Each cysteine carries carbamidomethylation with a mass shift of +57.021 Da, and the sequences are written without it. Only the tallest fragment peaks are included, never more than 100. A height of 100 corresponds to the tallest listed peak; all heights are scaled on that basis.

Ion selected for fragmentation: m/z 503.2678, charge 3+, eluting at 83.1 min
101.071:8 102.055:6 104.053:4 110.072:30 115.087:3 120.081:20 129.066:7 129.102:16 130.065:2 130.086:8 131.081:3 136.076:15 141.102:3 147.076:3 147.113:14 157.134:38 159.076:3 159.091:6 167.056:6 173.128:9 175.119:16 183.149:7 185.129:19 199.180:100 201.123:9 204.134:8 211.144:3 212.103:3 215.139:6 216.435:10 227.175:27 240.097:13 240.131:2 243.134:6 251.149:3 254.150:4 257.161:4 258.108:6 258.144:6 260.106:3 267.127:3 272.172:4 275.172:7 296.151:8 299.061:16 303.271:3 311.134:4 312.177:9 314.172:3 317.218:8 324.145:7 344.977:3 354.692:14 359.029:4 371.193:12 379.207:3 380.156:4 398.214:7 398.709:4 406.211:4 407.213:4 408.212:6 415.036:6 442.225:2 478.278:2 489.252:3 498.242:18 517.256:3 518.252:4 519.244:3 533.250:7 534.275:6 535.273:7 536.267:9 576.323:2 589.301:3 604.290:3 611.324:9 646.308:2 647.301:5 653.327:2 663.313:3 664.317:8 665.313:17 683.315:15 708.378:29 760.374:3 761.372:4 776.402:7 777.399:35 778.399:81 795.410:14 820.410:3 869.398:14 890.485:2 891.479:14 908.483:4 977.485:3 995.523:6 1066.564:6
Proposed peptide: ALEQASLSPLGEHR
Assignment confidence: high
Mods: none | Precursor mass error: +1.7 ppm | Source protein: Connector enhancer of kinase suppressor of ras 2 (CNKSR2, Q8WXI2) | Protein positions: 915-928 | Observed mass: 1506.782 Da | Residues whose order the peaks leave open: A1-L2, G11-E12
Ion assignments: [(101.071, "Imm-Q"), (102.055, "Imm-E"), (110.072, "Imm-H"), (157.134, "a2"), (175.119, "y1"), (185.129, "b2"), (312.177, "y2"), (314.172, "b3"), (354.692, "y6 2+"), (371.193, "internal-LEQ"), (398.214, "y7 2+"), (442.225, "b4"), (498.242, "y4"), (589.301, "y11-NH3 2+"), (611.324, "y5"), (653.327, "y12-H2O 2+"), (708.378, "y6"), (777.399, "y7-H2O"), (795.410, "y7"), (890.485, "y8-H2O"), (908.483, "y8"), (995.523, "y9"), (1066.564, "y10")]

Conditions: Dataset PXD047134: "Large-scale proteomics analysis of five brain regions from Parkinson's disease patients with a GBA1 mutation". Organism(s): Homo sapiens. Tissue lysed in 5% SDS, S-Trap digestion with trypsin, nanoUPLC C18 (T3 HSS) 150 min gradient, Q Exactive HFX, data-dependent acquisition Top20. Conditions of this sample: material: brain tissue; clinical group: idiopathic Parkinson's disease. Digestion was done with trypsin. The spectra were recorded with HCD fragmentation.